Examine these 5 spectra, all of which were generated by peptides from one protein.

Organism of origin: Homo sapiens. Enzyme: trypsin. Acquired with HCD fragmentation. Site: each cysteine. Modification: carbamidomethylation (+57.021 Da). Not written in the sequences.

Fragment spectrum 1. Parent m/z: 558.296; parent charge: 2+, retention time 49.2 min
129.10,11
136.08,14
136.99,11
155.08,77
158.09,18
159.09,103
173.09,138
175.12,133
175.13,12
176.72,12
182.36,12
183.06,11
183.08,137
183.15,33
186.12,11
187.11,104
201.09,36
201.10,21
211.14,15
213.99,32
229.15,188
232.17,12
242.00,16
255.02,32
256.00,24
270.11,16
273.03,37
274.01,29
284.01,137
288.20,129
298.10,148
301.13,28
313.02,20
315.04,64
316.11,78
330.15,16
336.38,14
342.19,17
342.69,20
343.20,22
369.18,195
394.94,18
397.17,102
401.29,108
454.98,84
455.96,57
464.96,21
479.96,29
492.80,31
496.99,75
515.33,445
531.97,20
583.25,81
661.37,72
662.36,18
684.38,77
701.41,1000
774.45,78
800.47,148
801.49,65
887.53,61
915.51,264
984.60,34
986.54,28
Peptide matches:
  EAN(deam)VWNLLR [very high, 99%]
Interpreted peaks: 158.09 is y1-NH3; 159.09 is immonium W; 173.09 is a2; 175.12 is y1; 183.08 is b2-H2O; 201.09 is b2; 288.20 is y2; 298.10 is b3-H2O; 301.13 is internal-WN; 316.11 is b3; 342.69 is y5-NH3^2; 397.17 is b4-H2O; 401.29 is y3; 515.33 is y4; 583.25 is b5-H2O; 684.38 is y5-NH3; 701.41 is y5; 800.47 is y6; 915.51 is y7; 986.54 is y8

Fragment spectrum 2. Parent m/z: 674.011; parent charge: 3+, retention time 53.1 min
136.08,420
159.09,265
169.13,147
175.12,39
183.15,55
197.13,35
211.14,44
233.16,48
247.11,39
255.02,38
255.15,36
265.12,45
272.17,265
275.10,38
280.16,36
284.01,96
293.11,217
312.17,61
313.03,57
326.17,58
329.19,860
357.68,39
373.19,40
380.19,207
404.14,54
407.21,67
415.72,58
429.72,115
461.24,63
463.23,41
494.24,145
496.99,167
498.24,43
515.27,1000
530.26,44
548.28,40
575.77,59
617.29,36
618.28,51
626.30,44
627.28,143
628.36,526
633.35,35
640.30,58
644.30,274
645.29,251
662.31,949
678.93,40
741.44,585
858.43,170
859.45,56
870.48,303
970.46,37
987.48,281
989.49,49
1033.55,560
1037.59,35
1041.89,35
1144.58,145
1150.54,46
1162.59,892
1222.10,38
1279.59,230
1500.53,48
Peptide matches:
  PLSYSNPVEYELLWGPR [very high, 99%]
Interpreted peaks: 136.08 is immonium Y; 159.09 is immonium W; 169.13 is internal-PV-CO; 175.12 is y1; 183.15 is a2; 197.13 is internal-PV; 211.14 is b2; 255.15 is y2-NH3; 265.12 is internal-EY-CO; 272.17 is y2; 275.10 is internal-EY-H2O; 280.16 is b3-H2O; 293.11 is internal-EY; 312.17 is y3-NH3; 326.17 is internal-PVE; 329.19 is y3; 461.24 is b4; 498.24 is y4-NH3; 515.27 is y4; 530.26 is b5-H2O; 548.28 is b5; 628.36 is y5; 644.30 is b6-H2O; 645.29 is b6-NH3; 662.31 is b6; 741.44 is y6; 858.43 is b8; 870.48 is y7; 970.46 is b9-NH3; 987.48 is b9; 1033.55 is y8; 1144.58 is y9-H2O; 1150.54 is b10; 1162.59 is y9; 1279.59 is b11

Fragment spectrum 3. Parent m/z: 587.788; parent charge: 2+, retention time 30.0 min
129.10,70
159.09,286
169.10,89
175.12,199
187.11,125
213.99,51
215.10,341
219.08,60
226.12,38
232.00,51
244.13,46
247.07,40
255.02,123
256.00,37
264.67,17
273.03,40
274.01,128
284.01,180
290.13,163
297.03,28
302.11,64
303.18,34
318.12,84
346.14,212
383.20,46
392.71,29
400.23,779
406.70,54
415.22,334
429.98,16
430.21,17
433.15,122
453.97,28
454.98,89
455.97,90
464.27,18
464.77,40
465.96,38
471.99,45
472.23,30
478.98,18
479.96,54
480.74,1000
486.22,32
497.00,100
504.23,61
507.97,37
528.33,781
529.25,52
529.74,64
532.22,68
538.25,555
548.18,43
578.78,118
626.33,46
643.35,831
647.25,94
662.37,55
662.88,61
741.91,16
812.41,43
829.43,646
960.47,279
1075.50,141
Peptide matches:
  VDMWDKPQR [very high, 99%]
Interpreted peaks: 159.09 is immonium W; 175.12 is y1; 187.11 is a2; 215.10 is b2; 219.08 is internal-DM-CO; 226.12 is internal-PQ; 244.13 is internal-DK; 247.07 is internal-DM; 264.67 is y4^2; 302.11 is internal-WD; 303.18 is y2; 346.14 is b3; 383.20 is y3-NH3; 400.23 is y3; 406.70 is y6-NH3^2; 415.22 is y6^2; 430.21 is internal-WDK; 433.15 is internal-DMW; 472.23 is y7-NH3^2; 480.74 is y7^2; 504.23 is a4; 528.33 is y4; 529.25 is y8-H2O^2; 529.74 is y8-NH3^2; 532.22 is b4; 538.25 is y8^2; 548.18 is internal-DMWD; 578.78 is prec-H2O^2; 626.33 is y5-NH3; 643.35 is y5; 647.25 is b5; 812.41 is y6-NH3; 829.43 is y6; 960.47 is y7; 1075.50 is y8

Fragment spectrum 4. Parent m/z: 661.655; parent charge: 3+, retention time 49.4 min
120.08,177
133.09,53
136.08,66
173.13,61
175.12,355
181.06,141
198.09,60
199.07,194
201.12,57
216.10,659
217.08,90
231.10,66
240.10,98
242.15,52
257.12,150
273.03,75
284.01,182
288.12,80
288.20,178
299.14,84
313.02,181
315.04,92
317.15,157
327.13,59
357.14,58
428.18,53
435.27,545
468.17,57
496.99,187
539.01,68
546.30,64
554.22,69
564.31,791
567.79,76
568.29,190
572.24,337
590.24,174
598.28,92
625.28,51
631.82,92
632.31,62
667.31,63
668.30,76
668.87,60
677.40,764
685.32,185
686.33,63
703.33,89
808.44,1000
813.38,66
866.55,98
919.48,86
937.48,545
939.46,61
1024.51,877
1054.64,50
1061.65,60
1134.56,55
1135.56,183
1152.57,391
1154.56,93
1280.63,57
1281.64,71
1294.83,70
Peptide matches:
  SQTEGSIQQSEMLEFLR [very high, 99%]
Interpreted peaks: 120.08 is immonium F; 173.13 is internal-SI-CO; 175.12 is y1; 198.09 is b2-H2O; 199.07 is b2-NH3; 201.12 is internal-SI; 216.10 is b2; 217.08 is internal-SE; 231.10 is internal-TE; 242.15 is internal-IQ; 257.12 is internal-QQ; 288.12 is internal-TEG; 288.20 is y2; 299.14 is b3-H2O; 317.15 is b3; 428.18 is b4-H2O; 435.27 is y3; 546.30 is y4-H2O; 564.31 is y4; 567.79 is y9-H2O^2; 572.24 is b6-H2O; 590.24 is b6; 632.31 is y10-NH3^2; 677.40 is y5; 685.32 is b7-H2O; 703.33 is b7; 808.44 is y6; 919.48 is y7-H2O; 937.48 is y7; 939.46 is y16-H2O^2; 1024.51 is y8; 1134.56 is y9-H2O; 1152.57 is y9; 1280.63 is y10; 1281.64 is y10 M+1

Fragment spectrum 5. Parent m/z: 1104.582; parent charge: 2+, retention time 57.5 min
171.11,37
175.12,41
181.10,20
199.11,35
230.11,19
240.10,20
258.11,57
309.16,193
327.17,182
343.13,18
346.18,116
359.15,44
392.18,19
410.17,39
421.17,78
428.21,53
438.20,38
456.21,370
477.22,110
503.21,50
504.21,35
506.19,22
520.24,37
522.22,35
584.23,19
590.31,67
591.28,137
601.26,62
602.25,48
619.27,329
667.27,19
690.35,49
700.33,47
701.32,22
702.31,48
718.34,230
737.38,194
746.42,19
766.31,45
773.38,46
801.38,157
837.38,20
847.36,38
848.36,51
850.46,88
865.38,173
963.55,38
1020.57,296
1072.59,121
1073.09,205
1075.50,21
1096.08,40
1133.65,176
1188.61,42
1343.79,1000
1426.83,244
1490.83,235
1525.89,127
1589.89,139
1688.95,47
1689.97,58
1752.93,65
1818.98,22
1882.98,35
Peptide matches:
  PTQEYVM(ox)PILGLIFLMGNR [very high, 99%]
Interpreted peaks: 171.11 is a2; 175.12 is y1; 181.10 is b2-H2O; 199.11 is b2; 230.11 is internal-TQ; 240.10 is internal-QE-H2O; 258.11 is internal-QE; 309.16 is b3-H2O; 327.17 is b3; 346.18 is y3; 359.15 is internal-TQE; 392.18 is internal-EYV; 410.17 is internal-YVM(ox); 421.17 is internal-QEY; 428.21 is a4; 438.20 is b4-H2O; 456.21 is b4; 477.22 is y4; 520.24 is internal-QEYV; 522.22 is internal-TQEY; 590.31 is y5; 591.28 is a5; 601.26 is b5-H2O; 602.25 is b5-NH3; 619.27 is b5; 690.35 is a6; 700.33 is b6-H2O; 701.32 is b6-NH3; 718.34 is b6; 737.38 is y6; 801.38 is b7-CH4SO; 837.38 is a7; 847.36 is b7-H2O; 850.46 is y7; 865.38 is b7; 1020.57 is y9; 1072.59 is prec-CH4SO^2; 1073.09 is prec-CH4SO^2 M+1; 1096.08 is prec-NH3^2; 1133.65 is y10; 1188.61 is b10; 1343.79 is y12; 1426.83 is y13-CH4SO; 1490.83 is y13; 1525.89 is y14-CH4SO; 1589.89 is y14; 1688.95 is y15-CH4SO; 1689.97 is y15-CH4SO M+1

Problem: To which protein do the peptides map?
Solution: Melanoma-associated antigen E2 (MAGEE2, Q8TD90).

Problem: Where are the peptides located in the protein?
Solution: SQTEGSIQQSEMLEFLR (103-119), VDMWDKPQR (206-214), PTQEYVMPILGLIFLMGNR (399-417), EANVWNLLR (420-428), PLSYSNPVEYELLWGPR (454-470).

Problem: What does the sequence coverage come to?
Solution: The sequence coverage is 71 of 523 residues, equal to 14%.